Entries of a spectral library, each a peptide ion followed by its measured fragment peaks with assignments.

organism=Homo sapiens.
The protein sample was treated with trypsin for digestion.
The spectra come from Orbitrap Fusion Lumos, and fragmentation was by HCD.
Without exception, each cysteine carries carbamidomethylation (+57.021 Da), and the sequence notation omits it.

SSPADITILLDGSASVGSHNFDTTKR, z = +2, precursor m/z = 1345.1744
175.119	16	y1
204.087	9	?
284.124	33	internal-PAD
369.214	7	?
397.208	13	internal-PADI
404.262	5	y3
440.178	10	b5-18
458.189	14	b5
480.246	13	?
498.256	8	internal-PADIT
505.310	37	y4
535.252	5	?
543.278	5	a6
553.262	13	b6-18
571.273	15	b6
593.330	9	?
611.340	8	internal-PADITI
619.274	5	?
620.337	9	y5
636.299	16	?
654.310	28	b7-18
672.320	17	b7
724.425	7	?
749.384	16	?
767.396	39	?
782.380	6	y15^2+
785.405	17	b8
862.466	6	?
880.478	20	b9-18
881.455	16	y7
898.489	17	b9
952.535	5	?
952.977	7	y18^2+
993.562	5	b10-18
1009.520	7	y19^2+
1011.573	7	b10
1018.506	13	y8
1060.042	12	y20^2+
1105.538	10	y9
1116.585	16	y21^2+
1126.599	8	b11
1162.561	50	y10
1249.639	7	y24-17^2+
1258.144	20	?
1258.644	34	?
1261.629	15	y11
1323.673	5	b14-18
1327.165	5	?
1327.665	10	?
1336.172	22	p-18^2+
1336.672	46	p-17^2+
1348.661	32	y12
1419.698	20	y13
1506.729	14	y14
1545.740	4	y15-18
1546.734	6	y15-17
1563.752	100	y15
1660.767	5	y16-18
1661.762	7	y16-17
1678.779	65	y16
1774.852	5	y17-17
1791.864	55	y17
1887.934	6	y18-17
1904.947	54	y18
Probability: 0.99

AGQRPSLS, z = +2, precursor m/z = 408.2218
101.071	6	a2
106.050	5	y1
127.087	11	?
129.066	8	b2
129.102	23	?
143.118	6	?
155.082	21	?
167.082	3	?
171.113	3	?
172.108	5	?
175.119	10	?
183.113	4	?
186.124	8	?
226.119	17	?
244.093	10	?
244.130	4	?
278.148	3	?
283.177	10	?
286.661	4	?
295.140	15	?
297.156	6	?
298.140	5	?
301.114	14	?
315.169	6	?
323.135	5	?
327.130	4	?
329.146	5	?
329.193	74	?
341.146	18	?
341.704	6	?
352.162	3	?
354.177	6	?
355.161	3	?
363.699	76	y7-18^2+
370.172	3	?
372.188	16	?
380.157	6	?
380.193	5	?
398.167	27	?
398.203	9	?
400.183	5	?
413.228	4	b4
427.194	3	?
441.744	3	?
444.220	25	?
451.230	3	?
469.241	28	?
497.236	9	?
499.256	3	?
563.286	6	?
572.315	11	?
579.299	4	b6-18
597.310	8	b6
629.336	46	?
646.341	7	?
682.399	5	a7
687.378	3	y6
709.365	4	?
710.389	3	b7
717.377	14	?
718.311	3	?
726.389	100	y7-18
744.399	4	y7
746.307	3	?
Probability: 0.98

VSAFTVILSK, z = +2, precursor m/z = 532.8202
110.071	14	?
120.081	26	imm. F
129.102	12	y1-18
130.086	7	y1-17
131.081	6	internal-SA-28
133.043	5	?
136.075	26	?
143.118	10	?
146.060	9	?
147.113	13	y1
159.076	7	internal-SA
159.113	43	a2
169.097	25	b2-18
173.128	21	internal-TV-28
175.086	15	?
175.119	29	?
178.222	15	?
187.107	40	b2
191.118	10	?
195.113	7	?
199.180	8	?
201.123	15	internal-TV
203.092	15	?
233.164	6	?
234.144	13	y2
240.134	49	b3-18
258.145	14	b3
263.139	5	?
266.150	5	?
271.165	6	?
274.119	8	?
299.160	11	?
302.150	6	?
314.207	5	internal-TVI
347.229	19	y3
368.181	6	?
369.177	7	?
419.226	24	internal-AFTV
429.213	6	?
430.765	9	y8-18^2+
460.312	16	y4
488.247	8	b5-18
496.252	11	?
506.260	5	b5
514.241	6	?
515.228	8	?
515.283	8	?
559.381	15	y5
601.332	7	?
619.346	6	?
621.299	12	?
628.237	9	?
645.397	5	?
660.428	60	y6
666.355	10	?
678.320	30	?
765.352	44	?
807.496	53	y7
842.394	7	?
864.361	12	?
878.533	100	y8
947.555	10	y9-18
965.565	97	y9
975.548	5	?
Probability: 0.99

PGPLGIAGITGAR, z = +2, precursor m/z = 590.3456
110.071	2	?
120.081	1	?
127.087	5	a2
129.102	1	?
136.076	1	?
155.082	20	b2
173.128	3	?
175.119	4	y1
183.076	1	?
183.149	14	internal-PL-28
198.087	1	?
201.123	1	?
211.144	8	internal-PL
237.135	1	?
240.171	2	?
250.155	2	?
252.135	12	b3
268.166	10	internal-GPL
297.192	1	?
303.178	4	y3
325.188	4	internal-GPLG
337.224	27	a4
353.255	5	?
365.219	17	b4
381.250	5	internal-PLGI
387.199	2	y4-17
394.245	6	a5
396.224	1	?
404.226	10	y4
410.276	6	?
422.240	21	b5
424.292	1	?
437.251	2	?
438.272	4	?
442.188	1	?
452.287	3	internal-PLGIA
481.314	2	?
493.278	1	?
504.304	1	y11-18^2+
507.329	10	a6
509.309	3	internal-PLGIAG
513.309	43	y11^2+
517.310	5	y5
535.325	15	b6
541.820	11	y12^2+
574.331	42	y6
578.367	3	a7
581.341	3	p-18^2+
588.352	1	b7-18
606.361	9	b7
639.325	1	?
645.368	77	y7
663.383	2	b8
746.311	2	?
758.452	27	y8
776.467	2	b9
815.474	100	y9
898.441	2	?
928.558	19	y10
985.473	1	?
1025.610	10	y11
1082.631	21	y12
Probability: 0.99

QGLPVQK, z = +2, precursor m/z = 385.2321
86.060	16	?
86.097	100	imm. L/I
100.112	7	?
101.071	36	a1
102.055	5	?
110.071	10	?
115.087	5	?
120.081	14	?
129.066	8	?
129.102	49	y1-18
130.086	26	y1-17
133.043	6	?
136.076	13	?
141.066	8	?
143.082	8	?
143.118	11	?
147.113	38	y1
155.082	7	?
158.092	9	a2
168.077	24	b2-18
169.061	11	b2-17
169.134	29	internal-PV-28
171.076	17	?
175.119	62	?
183.149	12	internal-LP-28
186.087	16	b2
197.129	17	internal-PV
204.080	7	?
204.134	6	?
211.144	10	internal-LP
226.119	6	?
228.134	10	internal-VQ
236.150	56	y4^2+
239.150	12	?
240.134	18	?
242.114	13	?
254.150	11	?
257.161	34	y2-18
258.145	60	y2-17
271.177	7	a3
275.172	39	y2
277.093	6	?
281.161	43	b3-18
282.145	11	b3-17
283.145	5	?
299.171	11	b3
325.187	30	internal-PVQ
367.245	8	?
367.714	6	?
368.229	12	?
372.224	8	?
374.240	23	y3
376.227	25	p-18^2+
378.214	19	b4-18
429.245	9	?
449.287	15	?
454.266	8	y4-17
471.292	85	y4
477.282	30	b5-18
605.340	6	b6-18
629.299	7	?
641.398	6	y6
656.371	8	?
657.294	15	?
Probability: 0.99

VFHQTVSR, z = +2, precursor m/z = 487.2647
101.071	8	imm. Q
102.055	11	?
110.071	56	imm. H
120.081	26	imm. F
129.102	37	?
130.086	14	?
133.060	10	?
136.075	15	?
143.118	18	?
147.113	23	?
155.081	11	?
171.076	15	?
171.112	32	?
175.119	28	y1
178.228	9	?
185.092	10	?
185.165	17	?
187.071	14	?
219.148	14	a2
225.159	9	?
266.125	8	?
266.161	11	?
284.171	31	?
285.134	14	?
300.155	11	?
346.677	12	?
352.163	54	?
352.222	10	?
353.226	14	?
355.190	9	y6-18^2+
364.196	87	y6^2+
369.249	25	?
370.253	52	?
371.237	19	?
384.176	10	?
384.202	14	b3
387.260	37	?
388.263	65	?
393.182	17	?
430.699	21	?
431.241	15	?
437.729	21	y7^2+
462.266	29	y4
478.234	10	?
545.282	12	?
573.302	9	y5-17
590.325	54	y5
635.349	24	?
656.316	11	?
674.325	18	?
687.379	9	?
695.441	12	?
696.321	10	?
703.318	47	?
714.284	15	?
727.383	45	y6
747.324	14	?
760.318	14	?
785.358	10	?
803.369	32	?
835.332	11	?
842.379	16	?
859.401	19	?
860.391	100	?
Probability: 0.99